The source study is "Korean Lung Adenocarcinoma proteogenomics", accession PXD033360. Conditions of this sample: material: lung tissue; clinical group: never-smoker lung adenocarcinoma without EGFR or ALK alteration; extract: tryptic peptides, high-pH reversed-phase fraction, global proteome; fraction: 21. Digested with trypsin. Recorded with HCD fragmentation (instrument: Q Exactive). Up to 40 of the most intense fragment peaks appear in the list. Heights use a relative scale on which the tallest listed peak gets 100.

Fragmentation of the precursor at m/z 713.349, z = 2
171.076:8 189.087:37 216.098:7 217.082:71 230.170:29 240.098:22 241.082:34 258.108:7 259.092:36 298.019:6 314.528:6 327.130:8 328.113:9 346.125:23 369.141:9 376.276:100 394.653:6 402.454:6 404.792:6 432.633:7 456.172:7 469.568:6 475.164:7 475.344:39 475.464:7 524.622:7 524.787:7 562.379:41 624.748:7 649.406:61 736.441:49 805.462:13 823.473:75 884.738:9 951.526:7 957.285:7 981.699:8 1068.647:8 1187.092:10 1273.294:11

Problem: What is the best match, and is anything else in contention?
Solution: SEEEQSSSSVK(tmt)
Probability correct: 0.99
Other possibilities: -

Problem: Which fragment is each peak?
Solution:
189.087: a2
216.098: internal-QS
217.082: b2
230.170: whole tag
240.098: internal-EQ-18
241.082: internal-EE-18
258.108: internal-EQ
259.092: internal-EE
328.113: b3-18
346.125: b3
376.276: y1
475.164: b4
475.344: y2
562.379: y3
649.406: y4
736.441: y5
805.462: y6-18
823.473: y6
951.526: y7

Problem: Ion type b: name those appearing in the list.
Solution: b2, b3 and b4.

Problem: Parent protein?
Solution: Heterogeneous nuclear ribonucleoproteins C1/C2 (HNRNPC, P07910), residues 233 to 243.

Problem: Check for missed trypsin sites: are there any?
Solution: None.